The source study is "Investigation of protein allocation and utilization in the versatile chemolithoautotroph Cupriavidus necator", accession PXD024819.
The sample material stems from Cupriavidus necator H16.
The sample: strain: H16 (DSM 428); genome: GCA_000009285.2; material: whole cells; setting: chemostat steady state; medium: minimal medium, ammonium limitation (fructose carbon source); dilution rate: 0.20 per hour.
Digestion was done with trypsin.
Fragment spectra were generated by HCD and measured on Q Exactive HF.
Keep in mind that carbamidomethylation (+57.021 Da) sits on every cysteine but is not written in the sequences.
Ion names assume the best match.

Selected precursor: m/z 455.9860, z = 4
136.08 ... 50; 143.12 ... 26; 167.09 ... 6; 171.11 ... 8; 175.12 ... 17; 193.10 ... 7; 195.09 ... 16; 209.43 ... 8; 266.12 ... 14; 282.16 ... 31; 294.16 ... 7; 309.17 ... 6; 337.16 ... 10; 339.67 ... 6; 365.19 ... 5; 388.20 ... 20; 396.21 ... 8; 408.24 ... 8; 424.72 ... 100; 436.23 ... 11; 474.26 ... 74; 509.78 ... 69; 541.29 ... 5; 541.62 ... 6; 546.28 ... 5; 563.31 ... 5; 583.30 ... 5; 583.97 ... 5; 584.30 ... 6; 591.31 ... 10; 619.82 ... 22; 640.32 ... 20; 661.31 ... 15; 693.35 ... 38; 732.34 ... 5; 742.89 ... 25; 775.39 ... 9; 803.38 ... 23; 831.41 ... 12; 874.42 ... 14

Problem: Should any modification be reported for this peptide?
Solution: Nope.

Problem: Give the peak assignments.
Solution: y1 (175.12) | y4 (563.31) | y4^2+ (282.16) | y5^2+ (339.67) | y6^2+ (396.21) | y7^2+ (424.72) | y8^2+ (474.26) | y9^2+ (509.78) | y10^2+ (591.31) | y11^2+ (619.82) | y12^2+ (693.35) | y13^2+ (742.89) | y16^3+ (583.97) | b4 (337.16) | b5 (436.23) | b6 (583.30) | b7 (640.32) | b8 (803.38) | b9 (874.42) | y4-NH3 (546.28) | y5-NH3 (661.31) | y7-NH3 (831.41) | a4 (309.17) | a5 (408.24) | a8 (775.39) | int. AV-CO (143.12) | int. GH-CO (167.09) | int. AV (171.11) | int. GH (195.09) | int. AGH (266.12) | int. GHV (294.16) | int. AGHV (365.19) | Y immonium (136.08) | y16^3+ iso1 (584.30)

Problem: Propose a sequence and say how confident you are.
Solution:
* AAGHVFGYAVGLDMTRR - high

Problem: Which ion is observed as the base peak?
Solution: The m/z 424.72 peak is y7^2+, meaning the last 7 residues (GLDMTRR), charge 2+.

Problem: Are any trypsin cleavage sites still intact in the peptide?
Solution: The count is 1, after R16.

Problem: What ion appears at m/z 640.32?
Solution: You are looking at b7 at m/z 640.32, which corresponds to the first 7 residues (AAGHVFG), charge 1+.

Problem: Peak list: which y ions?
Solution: y1, y4, y5, y6, y7, y8, y9, y10, y11, y12, y13 and y16.